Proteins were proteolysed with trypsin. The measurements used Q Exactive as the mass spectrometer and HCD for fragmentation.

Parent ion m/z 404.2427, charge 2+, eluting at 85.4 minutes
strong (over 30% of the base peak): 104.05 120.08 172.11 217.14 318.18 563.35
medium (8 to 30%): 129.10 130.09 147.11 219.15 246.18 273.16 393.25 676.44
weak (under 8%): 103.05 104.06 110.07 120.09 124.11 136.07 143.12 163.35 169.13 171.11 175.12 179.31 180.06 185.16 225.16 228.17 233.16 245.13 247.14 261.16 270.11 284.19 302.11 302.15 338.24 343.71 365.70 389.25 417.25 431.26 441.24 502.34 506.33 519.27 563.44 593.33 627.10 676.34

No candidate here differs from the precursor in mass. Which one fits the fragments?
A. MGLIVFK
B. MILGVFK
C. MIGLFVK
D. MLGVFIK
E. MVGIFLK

The peptide is MIGLFVK (C). Per candidate, the matched b and y ions number 5 for A, 5 for B, 8 for C, 6 for D and 2 for E.

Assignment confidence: high
Assigned peaks:
* 104.05 = imm M
* 120.08 = imm F
* 129.10 = y1-H2O+
* 130.09 = y1-NH3+
* 143.12 = int IG-CO
* 147.11 = y1+
* 171.11 = int IG
* 217.14 = a2+
* 219.15 = int FV-CO
* 228.17 = y2-H2O+
* 233.16 = int LF-CO
* 245.13 = b2+
* 246.18 = y2+
* 247.14 = int FV
* 261.16 = int LF
* 284.19 = int IGL
* 302.15 = b3+
* 318.18 = int GLF
* 393.25 = y3+
* 417.25 = int GLFV
* 431.26 = int IGLF
* 506.33 = y4+
* 563.35 = y5+
* 676.44 = y6+